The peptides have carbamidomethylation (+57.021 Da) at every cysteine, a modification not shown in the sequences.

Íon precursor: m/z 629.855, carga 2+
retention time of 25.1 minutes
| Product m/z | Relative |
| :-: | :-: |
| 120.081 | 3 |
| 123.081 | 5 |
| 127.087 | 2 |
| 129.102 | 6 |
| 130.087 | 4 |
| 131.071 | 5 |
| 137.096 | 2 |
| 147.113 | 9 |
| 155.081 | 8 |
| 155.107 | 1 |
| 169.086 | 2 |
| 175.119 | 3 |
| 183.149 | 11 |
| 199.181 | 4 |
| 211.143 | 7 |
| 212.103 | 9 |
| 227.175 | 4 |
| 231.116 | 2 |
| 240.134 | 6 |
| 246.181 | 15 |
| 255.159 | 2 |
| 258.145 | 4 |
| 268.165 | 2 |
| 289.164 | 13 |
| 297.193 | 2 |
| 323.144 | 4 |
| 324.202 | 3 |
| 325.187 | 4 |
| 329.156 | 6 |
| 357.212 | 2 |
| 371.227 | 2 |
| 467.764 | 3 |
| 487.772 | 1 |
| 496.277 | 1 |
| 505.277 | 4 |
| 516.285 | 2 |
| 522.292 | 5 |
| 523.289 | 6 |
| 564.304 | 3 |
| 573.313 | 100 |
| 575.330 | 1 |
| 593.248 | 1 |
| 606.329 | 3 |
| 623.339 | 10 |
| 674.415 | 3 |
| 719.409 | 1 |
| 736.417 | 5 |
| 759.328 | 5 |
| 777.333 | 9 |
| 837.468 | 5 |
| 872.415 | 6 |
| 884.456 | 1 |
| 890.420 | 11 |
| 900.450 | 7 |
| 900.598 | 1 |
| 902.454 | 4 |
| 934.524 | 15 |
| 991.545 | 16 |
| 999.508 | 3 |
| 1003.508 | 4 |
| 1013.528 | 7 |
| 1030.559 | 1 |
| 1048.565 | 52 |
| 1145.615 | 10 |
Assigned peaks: 120.081 = imm(F), 127.087 = PG-CO internal, 129.102 = y1-H2O, 130.087 = y1-NH3, 147.113 = y1, 155.081 = PG internal, 183.149 = a2, 211.143 = b2, 212.103 = PGG internal, 246.181 = y2, 268.165 = b3, 297.193 = a4, 325.187 = b4, 357.212 = y3-H2O, 467.764 = y8++, 496.277 = y9++, 505.277 = b6-H2O, 522.292 = y4, 523.289 = b6, 564.304 = y11-H2O++, 573.313 = y11++, 623.339 = y5, 719.409 = b8-H2O, 736.417 = y6, 837.468 = y7, 934.524 = y8, 991.545 = y9, 1013.528 = b10, 1030.559 = y10-H2O, 1048.565 = y10, 1145.615 = y11
Candidate sequences:
- LPGGPTLTFQ[Deamidated]VK [secure, 99%]
Bond coverage: 10 of 11 | Protein: Suppressor of SWI4 1 homolog (PPAN, Q9NQ55) | Species: Homo sapiens | Order not fixed by the main ion series: F9-Q10

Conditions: organism=Homo sapiens. Conditions of this sample: run type: fraction series; strain: HEK293; material: cells; fraction: 21. Enzyme: trypsin. Fragmentation = HCD.